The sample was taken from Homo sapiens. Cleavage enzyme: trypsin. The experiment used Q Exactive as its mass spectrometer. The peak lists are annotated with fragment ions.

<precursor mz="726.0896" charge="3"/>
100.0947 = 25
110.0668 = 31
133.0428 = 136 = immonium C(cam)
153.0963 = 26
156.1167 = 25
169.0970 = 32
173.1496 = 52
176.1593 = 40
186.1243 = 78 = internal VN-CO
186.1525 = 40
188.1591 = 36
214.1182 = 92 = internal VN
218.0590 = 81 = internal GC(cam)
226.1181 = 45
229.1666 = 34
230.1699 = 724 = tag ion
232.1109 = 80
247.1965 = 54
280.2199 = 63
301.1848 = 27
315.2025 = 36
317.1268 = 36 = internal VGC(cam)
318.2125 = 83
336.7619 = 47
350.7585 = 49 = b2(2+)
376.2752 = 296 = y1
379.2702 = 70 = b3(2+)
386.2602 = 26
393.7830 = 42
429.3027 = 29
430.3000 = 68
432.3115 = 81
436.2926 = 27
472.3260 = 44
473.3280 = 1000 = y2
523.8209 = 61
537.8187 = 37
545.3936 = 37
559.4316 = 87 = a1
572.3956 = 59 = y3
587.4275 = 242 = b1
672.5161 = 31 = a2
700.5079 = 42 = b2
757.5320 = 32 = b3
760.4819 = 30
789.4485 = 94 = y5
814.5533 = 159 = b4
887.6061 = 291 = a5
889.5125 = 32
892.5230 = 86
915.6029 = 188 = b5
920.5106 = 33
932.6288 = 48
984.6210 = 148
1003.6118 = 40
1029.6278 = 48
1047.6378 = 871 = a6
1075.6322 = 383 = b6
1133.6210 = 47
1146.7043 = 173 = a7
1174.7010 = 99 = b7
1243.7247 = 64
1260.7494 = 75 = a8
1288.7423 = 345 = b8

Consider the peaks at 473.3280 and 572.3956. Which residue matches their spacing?
The residue matching the gap of 99.0676 is valine (V), residue mass 99.0684.

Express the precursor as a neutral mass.
In daltons, 2175.247, from (m/z − 1.00728) × 3.

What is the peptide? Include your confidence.
(tmt)-K(tmt)LGGTC(cam)VNVGC(cam)VPK(tmt)
Posterior probability: 0.99

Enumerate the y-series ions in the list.
y1, y2, y3 and y5.

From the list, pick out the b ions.
b1, b2, b3, b4, b5, b6, b7 and b8.

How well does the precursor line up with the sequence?
The calculated m/z comes out at 726.0898, for an error of -0.3 ppm.

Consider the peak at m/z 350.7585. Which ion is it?
m/z 350.7585, ion b2(2+), the first 2 residues (KL), charge 2+.